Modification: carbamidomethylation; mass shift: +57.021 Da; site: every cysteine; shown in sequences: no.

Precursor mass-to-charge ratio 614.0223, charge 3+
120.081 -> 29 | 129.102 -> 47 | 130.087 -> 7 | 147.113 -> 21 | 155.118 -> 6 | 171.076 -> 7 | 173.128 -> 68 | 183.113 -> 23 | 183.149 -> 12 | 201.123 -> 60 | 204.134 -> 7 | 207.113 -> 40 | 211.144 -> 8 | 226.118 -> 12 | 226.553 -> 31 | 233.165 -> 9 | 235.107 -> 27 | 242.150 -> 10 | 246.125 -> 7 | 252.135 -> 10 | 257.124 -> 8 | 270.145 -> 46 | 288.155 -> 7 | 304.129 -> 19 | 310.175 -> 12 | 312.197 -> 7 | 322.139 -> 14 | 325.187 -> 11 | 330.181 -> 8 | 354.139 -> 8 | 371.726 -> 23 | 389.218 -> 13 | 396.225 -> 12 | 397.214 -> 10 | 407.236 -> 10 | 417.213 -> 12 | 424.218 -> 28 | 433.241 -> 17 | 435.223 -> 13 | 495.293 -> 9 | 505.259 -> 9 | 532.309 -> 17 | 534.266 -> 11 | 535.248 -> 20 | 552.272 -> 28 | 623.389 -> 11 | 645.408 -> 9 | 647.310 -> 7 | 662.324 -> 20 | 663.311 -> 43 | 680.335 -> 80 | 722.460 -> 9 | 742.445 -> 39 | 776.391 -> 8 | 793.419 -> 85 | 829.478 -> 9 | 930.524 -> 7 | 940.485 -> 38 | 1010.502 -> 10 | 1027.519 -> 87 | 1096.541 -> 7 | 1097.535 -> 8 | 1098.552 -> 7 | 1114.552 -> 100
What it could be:
  KVPQVAVTSTSPLVTQGK (confidence 90%)
Mods: none
Share of listed intensity explained: 16%
Cleavages seen: 9 of 17
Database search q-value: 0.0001
Species: Fervidobacterium pennivorans
Marked peaks: 129.102 [y1-18], 130.087 [y1-17], 147.113 [y1], 204.134 [y2], 211.144 [b2-17], 312.197 [b6^2], 371.726 [y7^2], 433.241 [y4], 532.309 [y5], 623.389 [b6], 722.460 [b7], 742.445 [y7], 829.478 [y8], 930.524 [y9]
Likely interfering peptide: ISSFIQQNYK, charge 2, m/z 614.32; its peaks: 201.123 [b2], 288.155 [b3], 310.175 [y2], 424.218 [y3], 435.223 [b4], 680.335 [y5], 793.419 [y6], 940.485 [y7], 1027.519 [y8], 1114.552 [y9]

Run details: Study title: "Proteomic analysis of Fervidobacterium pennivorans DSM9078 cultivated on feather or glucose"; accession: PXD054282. The specimen is from Fervidobacterium pennivorans DSM 9078. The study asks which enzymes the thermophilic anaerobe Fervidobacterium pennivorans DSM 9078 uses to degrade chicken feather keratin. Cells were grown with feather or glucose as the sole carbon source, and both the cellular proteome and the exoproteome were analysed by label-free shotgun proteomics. Sample details: strain: DSM 9078; genome: CP003260. Proteolytic enzyme: trypsin. Source instrument: Orbitrap Exploris 480.